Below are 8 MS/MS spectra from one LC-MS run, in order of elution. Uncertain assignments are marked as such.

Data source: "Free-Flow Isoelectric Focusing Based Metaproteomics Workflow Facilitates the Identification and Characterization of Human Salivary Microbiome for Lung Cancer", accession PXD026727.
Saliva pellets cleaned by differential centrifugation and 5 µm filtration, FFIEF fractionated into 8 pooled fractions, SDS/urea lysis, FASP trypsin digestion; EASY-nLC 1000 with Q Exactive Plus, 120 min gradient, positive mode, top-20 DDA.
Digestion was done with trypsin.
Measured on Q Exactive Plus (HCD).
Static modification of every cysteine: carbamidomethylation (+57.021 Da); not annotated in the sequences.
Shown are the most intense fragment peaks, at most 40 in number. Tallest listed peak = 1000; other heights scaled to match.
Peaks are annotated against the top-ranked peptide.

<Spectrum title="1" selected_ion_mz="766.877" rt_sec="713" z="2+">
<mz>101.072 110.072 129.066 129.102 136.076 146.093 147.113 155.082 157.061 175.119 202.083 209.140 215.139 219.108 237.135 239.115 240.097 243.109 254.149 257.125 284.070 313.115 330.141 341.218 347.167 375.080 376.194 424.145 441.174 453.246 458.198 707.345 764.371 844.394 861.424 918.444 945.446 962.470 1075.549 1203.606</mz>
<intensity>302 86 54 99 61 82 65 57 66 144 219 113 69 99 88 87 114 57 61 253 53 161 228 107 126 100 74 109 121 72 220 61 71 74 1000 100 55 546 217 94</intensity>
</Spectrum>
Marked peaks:
  101.07 immonium Q
  136.08 immonium Y
  155.08 internal-PG
  175.12 y1
  202.08 b2
  215.14 internal-IT
  243.11 internal-NQ
  257.13 internal-QQ
  313.12 b3-NH3
  330.14 b3
  376.19 y3
  441.17 b4-NH3
  458.20 b4
  707.35 y6
  764.37 y7
  844.39 y8-NH3
  861.42 y8
  945.45 y9-NH3
  962.47 y9
  1075.55 y10
  1203.61 y11
Peptide: SNQQITPGPAYSNR [0.99]
Mods: none | Specificity: one end was not made by the enzyme

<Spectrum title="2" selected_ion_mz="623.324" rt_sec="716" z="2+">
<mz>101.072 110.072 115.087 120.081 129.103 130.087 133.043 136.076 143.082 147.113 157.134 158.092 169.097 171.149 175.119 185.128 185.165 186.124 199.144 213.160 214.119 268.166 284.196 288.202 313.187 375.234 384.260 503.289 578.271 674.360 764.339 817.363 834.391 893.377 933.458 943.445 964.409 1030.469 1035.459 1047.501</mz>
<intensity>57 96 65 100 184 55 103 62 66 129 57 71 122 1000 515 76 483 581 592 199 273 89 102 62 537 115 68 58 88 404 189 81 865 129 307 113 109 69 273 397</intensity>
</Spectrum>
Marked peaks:
  101.07 immonium Q
  133.04 immonium C(cam)
  158.09 y1-NH3
  171.15 a2
  175.12 y1
  186.12 internal-VN-CO
  199.14 b2
  214.12 internal-VN
  288.20 y2
  313.19 b3
  375.23 y3
  503.29 y4
  674.36 y6
  817.36 y7-NH3
  834.39 y7
  933.46 y8
  1030.47 y9-NH3
  1047.50 y9
Peptide: VVNVCGNQSIR [0.99]
Mods: only the fixed ones | Specificity: one end was not made by the enzyme

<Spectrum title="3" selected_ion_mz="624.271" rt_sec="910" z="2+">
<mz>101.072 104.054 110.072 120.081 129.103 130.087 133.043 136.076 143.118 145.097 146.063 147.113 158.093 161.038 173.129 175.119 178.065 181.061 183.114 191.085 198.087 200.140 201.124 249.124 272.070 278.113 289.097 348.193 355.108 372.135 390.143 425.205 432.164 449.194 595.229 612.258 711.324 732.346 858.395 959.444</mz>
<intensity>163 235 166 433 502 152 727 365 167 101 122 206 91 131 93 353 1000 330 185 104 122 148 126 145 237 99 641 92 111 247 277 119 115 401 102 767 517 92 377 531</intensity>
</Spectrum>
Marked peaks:
  101.07 immonium Q
  120.08 immonium F
  133.04 a1
  136.08 immonium Y
  158.09 y1-NH3
  175.12 y1
  249.12 internal-TF
  272.07 b2-NH3
  278.11 internal-YGG
  289.10 b2
  348.19 internal-TFV
  372.14 b3-H2O
  390.14 b3
  432.16 y4-NH3
  449.19 y4
  595.23 y5-NH3
  612.26 y5
  711.32 y6
  858.40 y7
  959.44 y8
Peptide: CQTFVYGGCR [0.99]
Mods: only the fixed ones | Specificity: one end was not made by the enzyme

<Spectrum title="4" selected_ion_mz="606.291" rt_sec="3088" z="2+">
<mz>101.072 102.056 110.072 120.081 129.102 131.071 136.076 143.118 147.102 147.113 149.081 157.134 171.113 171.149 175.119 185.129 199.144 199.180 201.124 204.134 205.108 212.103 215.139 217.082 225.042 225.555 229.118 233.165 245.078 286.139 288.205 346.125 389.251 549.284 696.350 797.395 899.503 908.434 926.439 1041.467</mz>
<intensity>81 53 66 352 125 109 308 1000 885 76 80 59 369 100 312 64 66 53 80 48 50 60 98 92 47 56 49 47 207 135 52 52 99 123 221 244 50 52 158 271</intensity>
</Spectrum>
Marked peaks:
  102.06 immonium E
  120.08 immonium F
  143.12 a2
  171.11 b2
  175.12 y1
  201.12 internal-LD-CO
  215.14 internal-TL
  217.08 internal-DE-CO
  229.12 internal-LD
  245.08 internal-DE
  286.14 b3
  288.21 y2
  346.13 internal-DET
  389.25 y3
  549.28 y4
  696.35 y5
  797.40 y6
  908.43 y7-H2O
  926.44 y7
  1041.47 y8
Peptide: GLDETFCTLR [0.99]
Mods: only the fixed ones | Specificity: one end was not made by the enzyme

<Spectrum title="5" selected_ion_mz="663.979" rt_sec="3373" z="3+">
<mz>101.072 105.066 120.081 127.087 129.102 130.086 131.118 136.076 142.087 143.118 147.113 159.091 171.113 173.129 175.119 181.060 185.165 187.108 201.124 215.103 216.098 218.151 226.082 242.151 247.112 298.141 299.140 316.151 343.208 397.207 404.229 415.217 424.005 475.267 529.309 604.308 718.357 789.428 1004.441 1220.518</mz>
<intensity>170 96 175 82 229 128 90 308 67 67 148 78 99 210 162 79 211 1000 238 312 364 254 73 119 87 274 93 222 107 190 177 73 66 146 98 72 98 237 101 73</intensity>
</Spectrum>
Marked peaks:
  101.07 immonium Q
  129.10 y1-H2O
  130.09 y1-NH3
  147.11 y1
  159.09 immonium W
  187.11 a2
  201.12 y2-NH3
  215.10 b2
  216.10 internal-NT
  218.15 y2
  242.15 internal-LQ
  298.14 b3-H2O
  299.14 b3-H2O+i
  316.15 b3
  397.21 b4-H2O
  404.23 y3
  415.22 b4
  475.27 y4
  604.31 y5
  718.36 y6
  1004.44 y9
  1220.52 y11
Peptide: DVTVLQNTDGN(deam)NNEAWAK [0.50]; else DVTVLQNTDGNN(deam)NEAWAK [0.40]
The doubt is over which residue is modified.

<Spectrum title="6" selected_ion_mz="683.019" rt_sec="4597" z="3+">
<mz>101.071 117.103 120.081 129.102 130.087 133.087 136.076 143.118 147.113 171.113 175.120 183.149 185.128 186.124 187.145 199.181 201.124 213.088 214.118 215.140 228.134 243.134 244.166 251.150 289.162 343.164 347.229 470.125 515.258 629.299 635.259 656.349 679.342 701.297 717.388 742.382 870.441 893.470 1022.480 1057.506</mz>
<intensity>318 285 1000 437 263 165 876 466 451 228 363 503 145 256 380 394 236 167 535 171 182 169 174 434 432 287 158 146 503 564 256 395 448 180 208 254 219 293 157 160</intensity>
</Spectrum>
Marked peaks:
  120.08 immonium F
  175.12 y1
  187.15 a2
  215.14 b2
  289.16 y2
  515.26 y4
  629.30 y5
  742.38 y6
  870.44 y8
Peptide: TLKEM(ox)FPIEAGAINPENR selected as M+1 [0.90]
Mods: oxidation on M5

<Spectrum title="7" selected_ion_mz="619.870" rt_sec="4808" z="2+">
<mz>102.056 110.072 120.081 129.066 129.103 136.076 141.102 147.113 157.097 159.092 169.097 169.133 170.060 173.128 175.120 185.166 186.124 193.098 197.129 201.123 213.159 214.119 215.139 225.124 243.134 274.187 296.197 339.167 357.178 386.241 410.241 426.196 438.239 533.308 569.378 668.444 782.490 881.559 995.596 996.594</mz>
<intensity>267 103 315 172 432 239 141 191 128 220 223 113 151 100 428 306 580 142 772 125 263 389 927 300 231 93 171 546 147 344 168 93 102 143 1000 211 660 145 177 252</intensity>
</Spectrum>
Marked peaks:
  102.06 a1
  169.13 internal-VP-CO
  175.12 y1
  186.12 internal-NV-CO
  197.13 internal-VP
  214.12 internal-NV
  215.14 a2
  225.12 b2-H2O
  243.13 b2
  274.19 y2
  296.20 internal-VPV
  339.17 b3-H2O
  357.18 b3
  410.24 internal-VNVP
  438.24 b4-H2O
  569.38 y5
  668.44 y6
  782.49 y7
  881.56 y8
  995.60 y9
  996.59 y9+i
Peptide: EINVNVPVVVR selected as M+1 [0.99]
Mods: none

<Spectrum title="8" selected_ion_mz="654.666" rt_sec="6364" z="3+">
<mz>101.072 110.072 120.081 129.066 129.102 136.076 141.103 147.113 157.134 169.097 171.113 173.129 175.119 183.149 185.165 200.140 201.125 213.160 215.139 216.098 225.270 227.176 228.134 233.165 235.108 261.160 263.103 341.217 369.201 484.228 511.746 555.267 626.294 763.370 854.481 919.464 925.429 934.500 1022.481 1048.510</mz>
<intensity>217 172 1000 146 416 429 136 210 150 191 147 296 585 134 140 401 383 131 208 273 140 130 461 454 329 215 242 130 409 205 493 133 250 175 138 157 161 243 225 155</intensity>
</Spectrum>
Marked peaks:
  110.07 immonium H
  175.12 y1
  216.10 b3
  228.13 internal-GGL
  341.22 internal-LGGL
  369.20 y3
  484.23 y4
  511.75 y10²⁺
  555.27 y5
  626.29 y6
  925.43 y9
  1022.48 y10
Peptide: TGGLGDVLGGLPPAMAAN(deam)GHR [0.90]
Mods: deamidation on N18